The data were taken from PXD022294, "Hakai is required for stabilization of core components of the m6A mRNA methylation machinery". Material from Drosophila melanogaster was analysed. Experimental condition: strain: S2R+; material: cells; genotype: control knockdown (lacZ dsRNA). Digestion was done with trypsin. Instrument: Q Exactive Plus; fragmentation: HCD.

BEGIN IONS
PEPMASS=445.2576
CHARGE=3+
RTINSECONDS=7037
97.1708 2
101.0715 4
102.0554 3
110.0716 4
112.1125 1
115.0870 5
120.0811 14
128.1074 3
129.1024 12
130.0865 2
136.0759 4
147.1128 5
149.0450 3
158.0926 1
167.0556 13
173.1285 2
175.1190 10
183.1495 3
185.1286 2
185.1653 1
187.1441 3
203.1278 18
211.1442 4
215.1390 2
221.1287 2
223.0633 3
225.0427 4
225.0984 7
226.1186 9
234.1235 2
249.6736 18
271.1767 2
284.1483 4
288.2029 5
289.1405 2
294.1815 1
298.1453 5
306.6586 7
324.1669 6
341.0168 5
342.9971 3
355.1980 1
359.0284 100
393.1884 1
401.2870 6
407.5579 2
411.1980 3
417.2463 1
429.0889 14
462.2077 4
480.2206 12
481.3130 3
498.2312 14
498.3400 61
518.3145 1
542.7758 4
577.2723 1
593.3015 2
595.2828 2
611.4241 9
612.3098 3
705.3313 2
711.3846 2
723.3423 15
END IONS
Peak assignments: 498.34 is y4; 249.67 is y4²⁺; 723.34 is b7; 498.23 is b5; 480.22 is b5-H2O; 175.12 is y1; 226.12 is int PQ; 611.42 is y5; 225.10 is b2; 324.17 is b3; 401.29 is y3; 298.15 is b6²⁺; 288.20 is y2; 101.07 is Q immonium; 110.07 is H immonium; 211.14 is int LP; 481.31 is y4-NH3; 183.15 is int LP-CO; 411.20 is b4; 271.18 is y2-NH3; 595.28 is b6; 705.33 is b7-H2O; 289.14 is b6-H2O²⁺; 577.27 is b6-H2O; 158.09 is y1-NH3; 393.19 is b4-H2O
Peptide: SHVSSPQLPLLR, probability 99%
Bond coverage: 10 of 11
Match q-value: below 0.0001
Protein: UDP-glucose:glycoprotein glucosyltransferase (Uggt, Q09332)
Protein positions: 92-103
Taxon: Drosophila melanogaster
Measured neutral mass: 1332.751 Da